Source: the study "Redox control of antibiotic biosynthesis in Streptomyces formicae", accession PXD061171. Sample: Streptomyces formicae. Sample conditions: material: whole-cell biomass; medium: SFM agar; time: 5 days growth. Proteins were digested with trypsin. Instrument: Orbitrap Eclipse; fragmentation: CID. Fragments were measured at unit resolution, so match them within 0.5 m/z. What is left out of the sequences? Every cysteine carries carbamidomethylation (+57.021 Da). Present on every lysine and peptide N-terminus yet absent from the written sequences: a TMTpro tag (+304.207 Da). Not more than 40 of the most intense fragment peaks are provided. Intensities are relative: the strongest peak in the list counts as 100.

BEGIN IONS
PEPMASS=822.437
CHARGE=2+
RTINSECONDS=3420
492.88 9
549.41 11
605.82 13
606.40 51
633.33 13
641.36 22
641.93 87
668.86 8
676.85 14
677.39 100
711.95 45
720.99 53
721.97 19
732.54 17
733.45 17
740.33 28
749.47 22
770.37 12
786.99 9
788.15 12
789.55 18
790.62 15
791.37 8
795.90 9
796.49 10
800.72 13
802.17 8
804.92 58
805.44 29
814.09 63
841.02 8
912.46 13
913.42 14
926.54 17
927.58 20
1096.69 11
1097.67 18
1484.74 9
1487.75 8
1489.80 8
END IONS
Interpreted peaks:
ion	m/z
b3+	633.33
b10++	641.36
b4+	732.54
b5+	789.55
y10+	912.46
b6+	926.54
b8+	1096.69
Proposed peptide: NLTVGHGLNAASGE
Confidence: 99%
Modified residues: only the fixed ones
Elemental formula: C63[13C]7H115N19[15N]2O24
Theoretical neutral mass: 1642.8599 Da
Explained intensity: 12%
Backbone bonds with an ion: 6 of 13
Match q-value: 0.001
From protein: Chaperonin GroEL (groEL, A0A291QB28)
Location: 468-481